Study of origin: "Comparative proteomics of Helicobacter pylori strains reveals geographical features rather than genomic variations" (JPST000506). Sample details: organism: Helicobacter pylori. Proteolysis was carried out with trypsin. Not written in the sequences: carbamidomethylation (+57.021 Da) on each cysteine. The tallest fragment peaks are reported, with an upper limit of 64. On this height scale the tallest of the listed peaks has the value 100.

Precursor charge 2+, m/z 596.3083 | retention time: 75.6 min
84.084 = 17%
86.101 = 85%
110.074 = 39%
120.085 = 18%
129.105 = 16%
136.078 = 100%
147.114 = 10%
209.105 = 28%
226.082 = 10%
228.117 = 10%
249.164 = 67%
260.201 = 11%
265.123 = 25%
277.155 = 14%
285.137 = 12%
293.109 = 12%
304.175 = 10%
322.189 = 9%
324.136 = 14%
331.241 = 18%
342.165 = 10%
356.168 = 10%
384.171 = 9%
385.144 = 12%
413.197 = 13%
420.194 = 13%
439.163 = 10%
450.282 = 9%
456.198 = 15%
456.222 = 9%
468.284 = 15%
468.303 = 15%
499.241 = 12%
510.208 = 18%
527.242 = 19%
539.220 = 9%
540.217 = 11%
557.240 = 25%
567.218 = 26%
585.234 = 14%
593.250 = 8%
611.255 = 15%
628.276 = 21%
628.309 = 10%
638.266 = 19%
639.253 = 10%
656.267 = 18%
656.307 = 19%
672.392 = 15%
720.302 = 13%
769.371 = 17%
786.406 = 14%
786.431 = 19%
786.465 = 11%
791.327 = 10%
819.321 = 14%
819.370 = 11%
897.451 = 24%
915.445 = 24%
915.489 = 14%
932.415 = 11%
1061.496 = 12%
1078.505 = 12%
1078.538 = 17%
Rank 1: IYENGFHALK, very high, 99%
Modifications: none
Formula: C56H82N14O15
Calculated mass: 1190.6084 Da
Intensity explained: 36%
Bonds covered: 8 of 9
Source protein: Methionine import ATP-binding protein MetN (metN, O26096)
Species: Helicobacter pylori
Neutral mass: 1190.602 Da
Ion assignments: imm(H) at 110.07 | imm(Y) at 136.08 | y1 at 147.11 | a2 at 249.16 | y2 at 260.20 | b2 at 277.16 | int. HAL at 322.19 | y3 at 331.24 | int. GFHA at 413.20 | y4-H2O at 450.28 | y4 at 468.28 | y6 at 672.39 | y7 at 786.43 | y8-H2O at 897.45 | y8 at 915.49 | b8 at 932.42 | y9-NH3 at 1061.50 | y9 at 1078.54